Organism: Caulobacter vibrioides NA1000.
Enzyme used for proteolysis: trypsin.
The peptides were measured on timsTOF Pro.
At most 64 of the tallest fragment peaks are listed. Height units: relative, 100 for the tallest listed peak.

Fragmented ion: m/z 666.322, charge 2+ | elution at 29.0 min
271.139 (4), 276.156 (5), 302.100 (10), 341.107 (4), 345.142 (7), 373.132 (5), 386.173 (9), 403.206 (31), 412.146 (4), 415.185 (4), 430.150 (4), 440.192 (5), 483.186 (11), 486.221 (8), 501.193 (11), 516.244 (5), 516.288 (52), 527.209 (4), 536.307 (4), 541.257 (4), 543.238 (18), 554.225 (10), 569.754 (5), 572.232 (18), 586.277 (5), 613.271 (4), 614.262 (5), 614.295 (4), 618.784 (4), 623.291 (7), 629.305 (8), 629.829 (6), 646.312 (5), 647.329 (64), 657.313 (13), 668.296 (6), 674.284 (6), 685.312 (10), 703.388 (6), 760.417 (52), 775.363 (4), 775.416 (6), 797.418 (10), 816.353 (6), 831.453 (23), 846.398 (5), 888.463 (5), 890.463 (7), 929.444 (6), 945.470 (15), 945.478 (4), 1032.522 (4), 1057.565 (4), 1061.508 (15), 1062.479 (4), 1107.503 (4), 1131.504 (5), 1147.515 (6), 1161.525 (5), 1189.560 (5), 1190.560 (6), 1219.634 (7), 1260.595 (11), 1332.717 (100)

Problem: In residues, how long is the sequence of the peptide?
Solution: Its length is 13 residues.

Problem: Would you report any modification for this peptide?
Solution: No modifications to list.

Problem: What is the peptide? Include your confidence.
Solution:
#1 AAGADDALMLNNR (high)

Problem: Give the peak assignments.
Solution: 271.139 (b(4)), 302.100 (ADD internal), 386.173 (b(5)), 403.206 (y(3)), 415.185 (DDAL internal), 483.186 (b(6)-H2O), 501.193 (b(6)), 516.288 (y(4)), 554.225 (b(7)-H2O), 572.232 (b(7)), 586.277 (y(11)-H2O(2+)), 647.329 (y(5)), 657.313 (precursor-H2O(2+)), 685.312 (b(8)), 760.417 (y(6)), 816.353 (b(9)), 831.453 (y(7)), 929.444 (b(10)), 1061.508 (y(9)), 1189.560 (y(11)), 1190.560 (y(11)+i), 1260.595 (y(12))

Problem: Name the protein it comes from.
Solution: Probable branched-chain-amino-acid aminotransferase (CCNA_03047, A0A0H3CDT0), residues 145 to 157.

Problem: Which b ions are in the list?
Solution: b4, b5, b6, b7, b8, b9 and b10.

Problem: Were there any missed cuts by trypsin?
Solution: Missed cleavages: none.